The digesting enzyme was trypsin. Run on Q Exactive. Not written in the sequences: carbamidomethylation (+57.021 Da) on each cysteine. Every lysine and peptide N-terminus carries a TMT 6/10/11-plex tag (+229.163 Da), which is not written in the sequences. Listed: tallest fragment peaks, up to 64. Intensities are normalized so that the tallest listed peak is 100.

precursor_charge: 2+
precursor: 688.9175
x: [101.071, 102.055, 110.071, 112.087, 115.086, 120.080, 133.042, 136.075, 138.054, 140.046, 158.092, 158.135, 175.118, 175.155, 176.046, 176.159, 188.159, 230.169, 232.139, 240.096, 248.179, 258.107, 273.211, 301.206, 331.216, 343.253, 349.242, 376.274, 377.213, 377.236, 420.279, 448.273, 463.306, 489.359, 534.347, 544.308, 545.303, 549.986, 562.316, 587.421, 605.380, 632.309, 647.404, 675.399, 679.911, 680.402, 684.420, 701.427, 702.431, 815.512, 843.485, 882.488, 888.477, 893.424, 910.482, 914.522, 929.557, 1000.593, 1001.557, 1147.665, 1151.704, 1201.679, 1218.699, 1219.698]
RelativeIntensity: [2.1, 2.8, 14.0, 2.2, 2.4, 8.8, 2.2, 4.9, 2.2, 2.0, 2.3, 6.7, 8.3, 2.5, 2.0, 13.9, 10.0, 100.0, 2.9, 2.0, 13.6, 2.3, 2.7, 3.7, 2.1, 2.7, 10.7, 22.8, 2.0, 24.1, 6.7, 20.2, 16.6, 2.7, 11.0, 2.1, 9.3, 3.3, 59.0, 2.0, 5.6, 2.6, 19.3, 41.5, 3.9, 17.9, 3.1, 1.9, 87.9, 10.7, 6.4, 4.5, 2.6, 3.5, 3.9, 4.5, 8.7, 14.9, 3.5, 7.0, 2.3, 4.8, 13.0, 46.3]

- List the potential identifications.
  #1 FANLPAASK, 0.99

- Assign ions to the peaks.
  y1 at 376.274, y2 at 463.306, y3 at 534.347, y4 at 605.380, y5 at 702.431, y6 at 815.512, y7 at 929.557, y8 at 1000.593, b1 at 377.236, b2 at 448.273, b3 at 562.316, b4 at 675.399, b6 at 843.485, b7 at 914.522, b8 at 1001.557, y5-H2O at 684.420, b3-H2O at 544.308, a1 at 349.242, a2 at 420.279, a4 at 647.404, precursor-H2O^2+ at 679.911, precursor-NH3^2+ at 680.402, Imm-F at 120.080, intact tag at 230.169

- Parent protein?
  CHAT domain-containing protein (NEMVEDRAFT_v1g220256, A7T037), residues 1450 to 1458; the same sequence is also encoded elsewhere (other genes: 6).

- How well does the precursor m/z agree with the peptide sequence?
  Theory gives m/z 688.9187; the error is then -1.8 ppm.

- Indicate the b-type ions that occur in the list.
  b1, b2, b3, b4, b6, b7 and b8.

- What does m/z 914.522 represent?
  That's b7 at m/z 914.522, in other words the first 7 residues (FANLPAA), charge 1+.